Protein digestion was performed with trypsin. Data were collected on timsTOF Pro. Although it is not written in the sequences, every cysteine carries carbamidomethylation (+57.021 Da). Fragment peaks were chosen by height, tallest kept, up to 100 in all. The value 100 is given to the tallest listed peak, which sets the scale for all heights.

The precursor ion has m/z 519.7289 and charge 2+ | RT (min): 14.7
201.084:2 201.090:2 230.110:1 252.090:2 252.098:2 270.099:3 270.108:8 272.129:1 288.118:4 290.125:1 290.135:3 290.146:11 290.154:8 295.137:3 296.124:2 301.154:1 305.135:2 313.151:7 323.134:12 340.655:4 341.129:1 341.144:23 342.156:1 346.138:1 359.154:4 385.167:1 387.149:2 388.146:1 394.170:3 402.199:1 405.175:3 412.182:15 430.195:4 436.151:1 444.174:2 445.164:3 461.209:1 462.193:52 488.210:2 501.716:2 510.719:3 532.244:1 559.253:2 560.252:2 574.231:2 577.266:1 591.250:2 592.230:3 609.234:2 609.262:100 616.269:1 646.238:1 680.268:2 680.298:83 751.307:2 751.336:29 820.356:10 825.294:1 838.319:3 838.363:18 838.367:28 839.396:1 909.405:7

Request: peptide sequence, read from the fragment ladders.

The precursor at m/z 519.7289, charge 2+, has a neutral mass of 1037.443 Da.

y ions read from the C-terminal end; the starting point is water plus a proton (19.018):
y2 290.146: +271.128 = perhaps D + R (order unknown)
y3 405.175: +115.029 = D
y4 462.193: +57.018 = G
y5 609.262: +147.069 = F
y6 680.298: +71.036 = A
y7 751.336: +71.038 = A
y8 838.367: +87.031 = S
y9 909.405: +71.038 = A
The whole peptide (MH+) lies 129.05 above the last y ion, matching E

In the b series, reading runs from the N-terminus and begins at a proton (1.007):
b2 201.084: +200.077 = perhaps A + E (order unknown)
b3 288.118: +87.034 = S
b4 359.154: +71.036 = A
b5 430.195: +71.041 = A
b6 577.266: +147.071 = F

These steps get as far as EASAAFGD<271.128>, leaving the gaps open.

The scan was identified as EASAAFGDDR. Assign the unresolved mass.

- DR: calculated 271.128, observed 271.128
The peptide's calculated mass is 1037.441 Da.

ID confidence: very strong
Annotation: b2 = 201.08 | b3-H2O = 270.11 | b3 = 288.12 | y2 = 290.15 | y5-H2O++ = 296.12 | y5++ = 305.14 | y6++ = 340.66 | b4-H2O = 341.14 | b4 = 359.15 | y3-NH3 = 388.15 | a5 = 402.20 | y3 = 405.18 | b5-H2O = 412.18 | b5 = 430.20 | y4-NH3 = 445.16 | y4 = 462.19 | precursor-H2O++ = 510.72 | b6-H2O = 559.25 | b6-H2O iso1 = 560.25 | b6 = 577.27 | y5-H2O = 591.25 | y5-NH3 = 592.23 | y5 = 609.26 | b7-H2O = 616.27 | y6 = 680.30 | y7 = 751.34 | y8-H2O = 820.36 | y8 = 838.37 | y9 = 909.41